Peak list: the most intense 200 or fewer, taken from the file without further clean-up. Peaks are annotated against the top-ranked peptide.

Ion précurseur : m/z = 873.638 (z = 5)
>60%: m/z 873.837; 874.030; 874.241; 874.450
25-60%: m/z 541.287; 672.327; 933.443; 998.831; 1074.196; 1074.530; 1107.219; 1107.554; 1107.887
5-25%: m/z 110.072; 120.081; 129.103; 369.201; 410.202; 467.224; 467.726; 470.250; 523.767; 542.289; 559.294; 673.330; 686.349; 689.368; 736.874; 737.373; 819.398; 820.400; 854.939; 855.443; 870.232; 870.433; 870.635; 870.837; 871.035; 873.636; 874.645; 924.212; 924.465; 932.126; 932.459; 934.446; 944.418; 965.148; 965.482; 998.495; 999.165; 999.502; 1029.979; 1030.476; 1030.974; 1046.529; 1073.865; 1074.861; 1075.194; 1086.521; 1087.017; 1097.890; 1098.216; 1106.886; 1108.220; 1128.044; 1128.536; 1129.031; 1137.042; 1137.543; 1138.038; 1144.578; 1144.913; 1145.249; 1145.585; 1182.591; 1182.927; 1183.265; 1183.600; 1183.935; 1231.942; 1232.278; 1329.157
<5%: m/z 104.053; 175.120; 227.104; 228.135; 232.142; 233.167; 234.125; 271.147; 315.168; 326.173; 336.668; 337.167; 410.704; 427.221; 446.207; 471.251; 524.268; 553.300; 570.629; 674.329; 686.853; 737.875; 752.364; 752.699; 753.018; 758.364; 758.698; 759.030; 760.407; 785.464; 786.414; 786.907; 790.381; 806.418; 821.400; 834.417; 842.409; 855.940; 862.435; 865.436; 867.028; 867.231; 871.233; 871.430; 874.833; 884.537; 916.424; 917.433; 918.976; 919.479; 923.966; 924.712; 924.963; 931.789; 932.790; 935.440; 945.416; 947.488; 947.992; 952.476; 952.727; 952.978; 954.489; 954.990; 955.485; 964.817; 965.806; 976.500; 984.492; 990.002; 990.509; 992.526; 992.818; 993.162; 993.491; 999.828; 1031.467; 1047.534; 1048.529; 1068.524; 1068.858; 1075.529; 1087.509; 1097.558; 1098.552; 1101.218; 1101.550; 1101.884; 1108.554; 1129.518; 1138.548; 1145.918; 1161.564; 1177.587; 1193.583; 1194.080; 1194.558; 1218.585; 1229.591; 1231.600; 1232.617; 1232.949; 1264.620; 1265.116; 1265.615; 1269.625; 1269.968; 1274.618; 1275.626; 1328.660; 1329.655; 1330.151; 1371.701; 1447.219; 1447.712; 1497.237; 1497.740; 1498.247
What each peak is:
M immonium: 104.05
H immonium: 110.07
F immonium: 120.08
y1: 175.12
PE internal: 227.10
IN internal: 228.14
y2: 232.14
y5^2+: 271.15
b3: 315.17
PEV internal: 326.17
y6^2+: 336.67
y6^2+ M+1: 337.17
y3: 369.20
y7^2+: 410.20
y7^2+ M+1: 410.70
VTPE internal: 427.22
b4: 446.21
y8^2+: 467.22
y8^2+ M+1: 467.73
y4: 470.25
y4 M+1: 471.25
y9^2+: 523.77
y9^2+ M+1: 524.27
y5: 541.29
y5 M+1: 542.29
PEVIN internal: 553.30
b5: 559.29
y6: 672.33
y6 M+1: 673.33
y6 M+2: 674.33
y12^2+: 686.35
y12^2+ M+1: 686.85
y13^2+: 736.87
y13^2+ M+1: 737.37
y13^2+ M+2: 737.88
b20^3+: 758.36
b20^3+ M+1: 758.70
b20^3+ M+2: 759.03
b7: 785.46
y14^2+: 786.41
y7: 819.40
y7 M+1: 820.40
y7 M+2: 821.40
y15^2+: 854.94
y15^2+ M+1: 855.44
y15^2+ M+2: 855.94
p-NH3^5+: 870.23
p-NH3^5+ M+1: 870.43
p-NH3^5+ M+2: 870.64
p-NH3^5+ M+3: 870.84
p^5+: 873.64
b8: 884.54
y16^2+: 918.98
y16^2+ M+1: 919.48
b25^3+: 931.79
b25^3+ M+1: 932.13
b25^3+ M+2: 932.46
b25^3+ M+3: 932.79
y8: 933.44
y8 M+1: 934.45
y17^2+: 954.49
y17^2+ M+1: 954.99
y17^2+ M+2: 955.49
b26^3+: 964.82
b26^3+ M+1: 965.15
b26^3+ M+2: 965.48
y18^2+: 990.00
y18^2+ M+1: 990.51
b27^3+: 998.50
b27^3+ M+1: 998.83
b27^3+ M+2: 999.17
b27^3+ M+3: 999.50
b18^2+: 1029.98
b18^2+ M+1: 1030.48
b18^2+ M+2: 1030.97
b18^2+ M+3: 1031.47
y9: 1046.53
y9 M+1: 1047.53
y9 M+2: 1048.53
b29^3+: 1073.87
b29^3+ M+1: 1074.20
b29^3+ M+2: 1074.53
b29^3+ M+3: 1074.86
b19^2+: 1086.52
b19^2+ M+1: 1087.02
b19^2+ M+2: 1087.51
b10-NH3: 1097.56
b10-NH3 M+1: 1098.55
b30^3+: 1106.89
b30^3+ M+1: 1107.22
b30^3+ M+2: 1107.55
b30^3+ M+3: 1107.89
b20-H2O^2+: 1128.04
b20^2+: 1137.04
b20^2+ M+1: 1137.54
b20^2+ M+2: 1138.04
b20^2+ M+3: 1138.55
b31^3+: 1144.58
b31^3+ M+1: 1144.91
b31^3+ M+2: 1145.25
b31^3+ M+3: 1145.59
b32^3+: 1182.59
b32^3+ M+1: 1182.93
b32^3+ M+2: 1183.27
b32^3+ M+3: 1183.60
b21^2+: 1193.58
b21^2+ M+1: 1194.08
b23^2+: 1264.62
b23^2+ M+1: 1265.12
b23^2+ M+2: 1265.62
b24^2+: 1328.66
b24^2+ M+1: 1329.16
b24^2+ M+2: 1329.66
b24^2+ M+3: 1330.15
y12: 1371.70
b27^2+: 1497.24
b27^2+ M+1: 1497.74
b27^2+ M+2: 1498.25
ID: KGEMIILVDDEDRENEGDLTIAAQHVTPEVINFMATHGR
Est. probability: 99%
Modified residues: none
Elemental formula: C186H299N53O64S2
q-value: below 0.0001
From protein: Riboflavin biosynthesis protein RibBA (ribAB, Q72CT4)
Position in protein: 15-53
Organism: Nitratidesulfovibrio vulgaris

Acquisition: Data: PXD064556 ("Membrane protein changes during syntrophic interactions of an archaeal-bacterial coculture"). The study covers Nitratidesulfovibrio vulgaris str. Hildenborough and Methanococcus maripaludis S2. The sample: material: whole cells; medium: CCMA medium, anaerobic, 37 °C; time: stationary phase. The protein sample was treated with trypsin for digestion. Instrument used: Orbitrap Exploris 480. Fragmentation used: HCD.